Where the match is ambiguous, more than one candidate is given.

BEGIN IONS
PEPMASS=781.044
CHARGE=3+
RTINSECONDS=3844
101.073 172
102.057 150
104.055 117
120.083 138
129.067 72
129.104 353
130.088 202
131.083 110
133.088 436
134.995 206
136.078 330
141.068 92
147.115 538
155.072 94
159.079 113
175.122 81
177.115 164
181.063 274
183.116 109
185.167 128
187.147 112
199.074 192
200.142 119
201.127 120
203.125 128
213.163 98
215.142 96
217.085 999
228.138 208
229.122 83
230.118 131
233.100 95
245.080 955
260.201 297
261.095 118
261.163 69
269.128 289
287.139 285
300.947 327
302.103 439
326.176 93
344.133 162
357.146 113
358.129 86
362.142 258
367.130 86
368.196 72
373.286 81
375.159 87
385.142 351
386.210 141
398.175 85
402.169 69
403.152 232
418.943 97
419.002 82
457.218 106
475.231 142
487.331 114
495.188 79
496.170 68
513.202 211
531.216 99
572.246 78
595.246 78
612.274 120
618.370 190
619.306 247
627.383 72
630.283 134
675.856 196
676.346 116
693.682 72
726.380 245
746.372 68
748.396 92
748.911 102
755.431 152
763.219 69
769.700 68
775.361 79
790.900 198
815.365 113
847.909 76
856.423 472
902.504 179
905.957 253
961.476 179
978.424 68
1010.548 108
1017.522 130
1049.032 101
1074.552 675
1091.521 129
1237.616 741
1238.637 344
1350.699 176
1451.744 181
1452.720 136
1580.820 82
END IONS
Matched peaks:
- a2, 217.085
- b2, 245.080
- y10, 1237.616
- y9, 1074.552
- y1, 147.115
- y14 2+, 856.423
- b3, 302.103
- y1-H2O, 129.104
- b4-H2O, 385.142
- imm(Y), 136.078
- y2, 260.201
- int GTQ-H2O, 269.128
- int GTQ, 287.139
- int MET, 362.142
- y15 2+, 905.957
- y10 2+, 619.306
- y12 2+, 726.380
- b4, 403.152
- b5-H2O, 513.202
- int QV, 228.138
- y1-NH3, 130.088
- y13 2+, 790.900
- y11 2+, 675.856
- y5, 618.370
- y12, 1451.744
- y7, 902.504
- y16-NH3 2+, 961.476
- y11, 1350.699
- imm(Q), 101.073
- int MET-H2O, 344.133
- y6, 755.431
- imm(E), 102.057
- int METL, 475.231
- int GTQV, 386.210
- imm(F), 120.083
- b6, 630.283
- int TQ, 230.118
- y8, 1017.522
- b6-H2O, 612.274
- int QV-CO, 200.142
- int ME, 261.095
- imm(M), 104.055
- y4, 487.331
- int GT, 159.079
- y3 2+, 187.147
- int GT-CO, 131.083
- y18 2+, 1049.032
- b5, 531.216
- int TL, 215.142
- int ME-CO, 233.100
- int GT-H2O, 141.068
- y13, 1580.820
- y3, 373.286
- precursor-NH3 3+, 775.361
- y14-NH3 2+, 847.909
Proposed sequence: DEGTQVMETLYGDFHMNIIK, 0.99
PTMs: none | From protein: GMP synthase [glutamine-hydrolyzing] (guaA, A0A1D2LS55) | Position in protein: 257-276 | Organism: Brochothrix thermosphacta | Precursor neutral mass: 2340.110 Da

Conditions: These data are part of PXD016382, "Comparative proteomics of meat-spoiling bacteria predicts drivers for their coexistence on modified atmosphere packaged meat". The sample: material: bacterial cells; medium: meat simulation medium; time: exponential growth phase. Protease used: trypsin. Peptides were fragmented with HCD and the spectra were recorded on Q Exactive HF-X.